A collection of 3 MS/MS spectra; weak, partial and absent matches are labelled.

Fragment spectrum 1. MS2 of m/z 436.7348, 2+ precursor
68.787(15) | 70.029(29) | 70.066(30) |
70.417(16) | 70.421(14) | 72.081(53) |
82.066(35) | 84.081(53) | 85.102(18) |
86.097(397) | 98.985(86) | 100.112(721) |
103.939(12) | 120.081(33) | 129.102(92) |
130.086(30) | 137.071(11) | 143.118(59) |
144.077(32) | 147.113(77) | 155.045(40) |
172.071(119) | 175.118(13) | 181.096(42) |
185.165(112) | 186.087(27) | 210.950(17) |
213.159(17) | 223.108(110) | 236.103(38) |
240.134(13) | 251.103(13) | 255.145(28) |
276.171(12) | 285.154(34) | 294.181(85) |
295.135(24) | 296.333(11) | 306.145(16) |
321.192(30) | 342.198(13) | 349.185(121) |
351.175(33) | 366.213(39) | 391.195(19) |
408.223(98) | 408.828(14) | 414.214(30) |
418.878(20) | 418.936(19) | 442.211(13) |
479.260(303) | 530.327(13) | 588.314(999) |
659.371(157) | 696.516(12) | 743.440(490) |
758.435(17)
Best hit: no peptide assigned

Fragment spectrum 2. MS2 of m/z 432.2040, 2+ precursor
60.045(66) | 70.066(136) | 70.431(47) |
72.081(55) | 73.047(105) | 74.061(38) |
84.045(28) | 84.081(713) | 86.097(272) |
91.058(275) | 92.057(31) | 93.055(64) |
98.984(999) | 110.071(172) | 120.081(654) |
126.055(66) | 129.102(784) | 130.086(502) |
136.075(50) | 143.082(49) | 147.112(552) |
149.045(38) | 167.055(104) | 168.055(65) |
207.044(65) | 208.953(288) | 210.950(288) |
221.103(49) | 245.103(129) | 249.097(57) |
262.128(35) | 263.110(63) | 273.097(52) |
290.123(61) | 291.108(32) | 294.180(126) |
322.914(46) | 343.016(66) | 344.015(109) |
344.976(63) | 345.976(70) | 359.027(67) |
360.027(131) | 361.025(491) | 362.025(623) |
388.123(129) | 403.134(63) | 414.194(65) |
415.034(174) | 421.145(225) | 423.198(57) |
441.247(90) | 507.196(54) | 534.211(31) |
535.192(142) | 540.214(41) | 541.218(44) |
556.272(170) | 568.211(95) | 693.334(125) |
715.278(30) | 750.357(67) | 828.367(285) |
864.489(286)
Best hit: not identified

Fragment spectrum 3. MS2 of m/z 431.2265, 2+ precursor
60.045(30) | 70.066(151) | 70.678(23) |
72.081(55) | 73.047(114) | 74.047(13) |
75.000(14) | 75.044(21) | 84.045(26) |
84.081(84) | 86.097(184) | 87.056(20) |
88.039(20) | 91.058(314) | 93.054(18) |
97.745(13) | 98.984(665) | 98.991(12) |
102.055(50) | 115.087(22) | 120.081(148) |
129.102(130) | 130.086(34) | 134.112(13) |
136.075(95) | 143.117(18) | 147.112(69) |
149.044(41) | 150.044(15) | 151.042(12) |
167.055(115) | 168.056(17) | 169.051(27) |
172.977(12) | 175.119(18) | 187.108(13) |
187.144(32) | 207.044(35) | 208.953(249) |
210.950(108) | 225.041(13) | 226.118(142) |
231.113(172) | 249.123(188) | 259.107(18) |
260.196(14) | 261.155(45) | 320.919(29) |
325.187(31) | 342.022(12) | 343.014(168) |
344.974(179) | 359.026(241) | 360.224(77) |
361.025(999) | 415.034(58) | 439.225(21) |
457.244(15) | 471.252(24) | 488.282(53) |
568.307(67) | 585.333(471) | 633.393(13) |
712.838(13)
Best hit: EFPQVNK
Chance of being right: 0.95
Elemental formula: C39H60N10O12
Precursor mass error: -0.9 ppm
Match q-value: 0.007
Residues the ladder does not order: E1-F2
Labelled peaks:
- 70.07: Imm-P
- 72.08: Imm-V
- 84.05: Imm-E-H2O
- 84.08: Imm-K-NH3
- 87.06: Imm-N
- 102.06: a1
- 120.08: Imm-F
- 129.10: y1-H2O
- 130.09: y1-NH3
- 147.11: y1
- 249.12: a2
- 259.11: b2-H2O
- 261.16: y2
- 325.19: internal PQV
- 360.22: y3
- 471.25: y4-NH3
- 488.28: y4
- 568.31: y5-NH3
- 585.33: y5

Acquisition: The biological material was derived from Flavobacterium johnsoniae. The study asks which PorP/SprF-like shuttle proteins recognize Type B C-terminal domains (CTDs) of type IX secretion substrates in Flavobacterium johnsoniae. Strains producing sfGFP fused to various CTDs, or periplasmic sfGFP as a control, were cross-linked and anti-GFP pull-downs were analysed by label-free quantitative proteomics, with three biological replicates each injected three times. Sample conditions: strain: CJ1827 (streptomycin-resistant derivative of ATCC 17061); material: cell lysate; medium: Casitone Yeast Extract (CYE); extract: anti-GFP co-immunoprecipitation after DSSO cross-linking. Proteolysis: trypsin. Acquired on Q Exactive Plus. The software merged each recognised isotope cluster into one peak at charge 1.